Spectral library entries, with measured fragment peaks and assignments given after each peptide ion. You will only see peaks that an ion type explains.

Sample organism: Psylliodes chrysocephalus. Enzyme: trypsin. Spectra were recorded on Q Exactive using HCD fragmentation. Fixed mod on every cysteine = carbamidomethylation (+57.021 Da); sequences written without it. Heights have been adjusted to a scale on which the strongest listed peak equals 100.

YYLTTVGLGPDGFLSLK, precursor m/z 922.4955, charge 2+
1. 129.102 Th / 7 y1-H2O
2. 136.076 Th / 48 Y immonium
3. 147.113 Th / 12 y1
4. 187.144 Th / 7 int LT-CO
5. 201.124 Th / 7 int TV
6. 215.140 Th / 11 int LT
7. 260.197 Th / 6 y2
8. 277.155 Th / 8 int YL
9. 299.139 Th / 64 a2
10. 327.134 Th / 72 b2
11. 347.228 Th / 15 y3
12. 440.218 Th / 19 b3
13. 460.315 Th / 12 y4
14. 523.255 Th / 11 b4-H2O
15. 541.268 Th / 9 b4
16. 624.300 Th / 11 b5-H2O
17. 664.405 Th / 26 y6
18. 723.366 Th / 6 b6-H2O
19. 876.482 Th / 28 y8
20. 933.505 Th / 74 y9
21. 1046.590 Th / 17 y10
22. 1103.607 Th / 100 y11
23. 1202.669 Th / 31 y12
24. 1303.725 Th / 23 y13
25. 1404.771 Th / 24 y14
26. 1517.858 Th / 8 y15
ID confidence: high

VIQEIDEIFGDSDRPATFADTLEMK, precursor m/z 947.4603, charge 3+
1. 213.160 Th / 35 b2
2. 215.139 Th / 5 int TL
3. 225.124 Th / 4 int EI-H2O
4. 229.118 Th / 6 int ID
5. 230.114 Th / 9 int QE-CO
6. 240.098 Th / 7 int QE-H2O
7. 242.150 Th / 16 int IQ
8. 243.135 Th / 4 int EI
9. 245.077 Th / 13 int DE
10. 258.109 Th / 43 int QE
11. 260.142 Th / 4 y2-H2O
12. 278.153 Th / 30 y2
13. 340.150 Th / 4 int EID-H2O
14. 341.219 Th / 39 b3
15. 358.160 Th / 16 int EID
16. 371.193 Th / 24 int IQE
17. 389.184 Th / 9 y3-H2O
18. 407.193 Th / 9 y3
19. 442.266 Th / 5 a4
20. 453.233 Th / 5 b4-NH3
21. 470.261 Th / 45 b4
22. 520.281 Th / 7 y4
23. 555.350 Th / 4 a5
24. 583.351 Th / 7 b5
25. 621.328 Th / 30 y5
26. 690.354 Th / 11 y12++
27. 698.367 Th / 5 b6
28. 736.353 Th / 5 y6
29. 791.384 Th / 27 y14++
30. 807.395 Th / 4 y7
31. 809.399 Th / 7 b14++
32. 827.415 Th / 9 b7
33. 848.894 Th / 7 y15++
34. 877.407 Th / 55 y16++
35. 941.934 Th / 4 y17-H2O++
36. 950.942 Th / 90 y17++
37. 1007.483 Th / 37 y18++
38. 1062.998 Th / 6 y19-H2O++
39. 1072.004 Th / 35 y19++
40. 1129.522 Th / 100 y20++
41. 1177.552 Th / 4 y21-NH3++
42. 1186.068 Th / 58 y21++
43. 1223.598 Th / 10 y11
44. 1250.573 Th / 56 y22++
45. 1305.610 Th / 11 y23-H2O++
46. 1306.090 Th / 39 y23-NH3++
47. 1314.604 Th / 27 y23++
48. 1379.700 Th / 7 y12
49. 1581.759 Th / 6 y14
ID confidence: high